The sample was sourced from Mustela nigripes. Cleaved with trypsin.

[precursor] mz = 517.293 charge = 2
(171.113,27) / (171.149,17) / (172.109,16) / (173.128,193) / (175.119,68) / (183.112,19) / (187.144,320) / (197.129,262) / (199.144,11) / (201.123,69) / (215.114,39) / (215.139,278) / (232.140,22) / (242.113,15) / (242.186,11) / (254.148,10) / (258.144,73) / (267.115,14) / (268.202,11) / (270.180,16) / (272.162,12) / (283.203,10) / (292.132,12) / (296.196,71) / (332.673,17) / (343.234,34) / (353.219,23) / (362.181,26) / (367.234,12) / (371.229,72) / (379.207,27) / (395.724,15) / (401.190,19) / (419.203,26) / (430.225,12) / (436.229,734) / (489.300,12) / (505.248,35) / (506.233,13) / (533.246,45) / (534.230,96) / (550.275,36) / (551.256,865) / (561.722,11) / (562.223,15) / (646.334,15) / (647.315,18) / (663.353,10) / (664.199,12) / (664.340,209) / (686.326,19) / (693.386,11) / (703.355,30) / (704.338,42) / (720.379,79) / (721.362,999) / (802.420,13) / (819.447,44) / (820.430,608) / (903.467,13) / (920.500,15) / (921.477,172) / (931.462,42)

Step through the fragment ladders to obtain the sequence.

The precursor has m/z 517.293 and charge 2+, which gives a neutral mass of 1032.571 Da.

y series, C-terminal residue first, counted from water plus a proton (19.018):
y1 175.119: +156.101 = R
y2 232.140: +57.021 = G
y3 379.207: +147.067 = F
y4 436.229: +57.022 = G
y5 550.275: +114.046 = N
y6 663.353: +113.078 = L/I
y7 720.379: +57.026 = G
y8 819.447: +99.068 = V
y9 920.500: +101.053 = T
Subtract the last y ion from the whole peptide (MH+): 113.08 = L/I

b ladder as read from the N-terminus, with a proton (1.007) as the base:
b2 215.139: +214.132 = a gap that fits L/I + T (order open)
b ion 371.229: +156.090 = a gap that fits R, or G + V (order open)

Peptide: LTVGINGFGR | calculated mass: 1032.572 Da. Note that the steps do not separate L from I.

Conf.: near certain
Labelled peaks: y1 (175.119) | a2 (187.144) | b2-H2O (197.129) | y2-NH3 (215.114) | b2 (215.139) | y2 (232.140) | int. TVG (258.144) | int. VGI (270.180) | b3-H2O (296.196) | a4 (343.234) | b4-H2O (353.219) | y3-NH3 (362.181) | b4 (371.229) | y3 (379.207) | y4-NH3 (419.203) | y4 (436.229) | y5-NH3 (533.246) | y5 (550.275) | y6-NH3 (646.334) | y6 (663.353) | y7-NH3 (703.355) | y7 (720.379) | y8-NH3 (802.420) | y8 (819.447) | y9-NH3 (903.467) | y9 (920.500)